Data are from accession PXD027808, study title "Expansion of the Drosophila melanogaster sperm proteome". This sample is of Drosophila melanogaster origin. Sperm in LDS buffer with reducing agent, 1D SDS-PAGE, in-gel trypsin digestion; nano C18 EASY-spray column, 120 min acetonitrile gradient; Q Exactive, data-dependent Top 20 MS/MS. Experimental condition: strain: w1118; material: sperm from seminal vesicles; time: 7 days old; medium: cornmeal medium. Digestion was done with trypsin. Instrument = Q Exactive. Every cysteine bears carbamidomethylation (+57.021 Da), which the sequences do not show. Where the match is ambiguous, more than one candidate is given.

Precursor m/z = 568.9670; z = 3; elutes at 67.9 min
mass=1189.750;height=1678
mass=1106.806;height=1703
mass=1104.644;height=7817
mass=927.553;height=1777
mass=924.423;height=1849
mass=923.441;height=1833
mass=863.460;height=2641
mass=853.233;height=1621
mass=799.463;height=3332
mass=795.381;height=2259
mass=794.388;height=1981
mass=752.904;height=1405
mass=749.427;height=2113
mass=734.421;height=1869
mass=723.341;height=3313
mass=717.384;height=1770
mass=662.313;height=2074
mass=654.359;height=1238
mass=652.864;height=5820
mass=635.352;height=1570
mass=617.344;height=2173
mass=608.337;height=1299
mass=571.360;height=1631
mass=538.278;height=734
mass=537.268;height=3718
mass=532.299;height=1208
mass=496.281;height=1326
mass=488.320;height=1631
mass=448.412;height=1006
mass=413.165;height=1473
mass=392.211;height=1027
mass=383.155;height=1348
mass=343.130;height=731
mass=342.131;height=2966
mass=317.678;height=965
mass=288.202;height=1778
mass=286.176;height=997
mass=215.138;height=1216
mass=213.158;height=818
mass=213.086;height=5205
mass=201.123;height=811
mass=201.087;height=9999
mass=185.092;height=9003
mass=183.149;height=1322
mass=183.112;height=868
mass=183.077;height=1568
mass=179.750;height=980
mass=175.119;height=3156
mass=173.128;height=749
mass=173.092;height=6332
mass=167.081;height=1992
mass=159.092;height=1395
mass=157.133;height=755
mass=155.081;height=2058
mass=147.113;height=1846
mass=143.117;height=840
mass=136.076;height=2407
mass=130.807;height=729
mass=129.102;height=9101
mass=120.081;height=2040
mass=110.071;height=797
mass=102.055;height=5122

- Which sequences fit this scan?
  EAAEAELKEVM[Oxidation]TVLR
Probability: 99%

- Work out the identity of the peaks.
  * 175.119 = y1
* 288.202 = y2
* 488.320 = y4
* 635.352 = y5
* 734.421 = y6
* 863.460 = y7
* 496.281 = y8^2
* 1104.644 = y9
* 617.344 = y10^2
* 652.864 = y11^2
* 717.384 = y12^2
* 752.904 = y13^2
* 201.087 = b2
* 799.463 = y7-CH4SO
* 927.553 = y8-CH4SO
* 608.337 = y10-H2O^2
* 183.077 = b2-H2O
* 383.155 = b4-H2O
* 102.055 = a1
* 173.092 = a2

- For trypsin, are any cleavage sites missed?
  1: after K8.